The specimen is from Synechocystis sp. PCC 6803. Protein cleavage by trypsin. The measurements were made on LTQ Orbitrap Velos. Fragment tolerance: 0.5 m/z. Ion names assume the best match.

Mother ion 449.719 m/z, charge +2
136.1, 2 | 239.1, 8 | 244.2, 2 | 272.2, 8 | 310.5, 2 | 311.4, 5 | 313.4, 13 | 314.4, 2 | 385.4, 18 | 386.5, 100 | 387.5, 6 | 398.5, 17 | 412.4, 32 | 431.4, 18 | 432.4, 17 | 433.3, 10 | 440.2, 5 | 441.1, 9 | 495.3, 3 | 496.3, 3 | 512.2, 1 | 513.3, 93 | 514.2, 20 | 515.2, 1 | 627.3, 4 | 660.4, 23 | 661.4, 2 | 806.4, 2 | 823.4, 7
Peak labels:
513.3 → b(5)
660.4 → b(6)
514.2 → y(4)
385.4 → b(4)
272.2 → b(3)
239.1 → y(2)
823.4 → b(7)
627.3 → y(5)
495.3 → b(5)-18
136.1 → immonium Y
661.4 → b(6) isotope
806.4 → b(7)-17
244.2 → a(3)
515.2 → y(4) isotope
Proposed sequence: DGVLQFYG
Estimated confidence: 99%
PTMs: none
Elemental formula: C42H59N9O13
Calculated monoisotopic mass: 897.4232 Da
Intensity explained: 45%
Backbone bonds with an ion: 5 of 7
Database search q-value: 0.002
Protein: NAD(P)H-quinone oxidoreductase chain 5 (ndhF, Q55429)
Position in protein: 467-474
Organism: Synechocystis sp.
Measured neutral mass: 897.423 Da
Specificity: one end was not made by the enzyme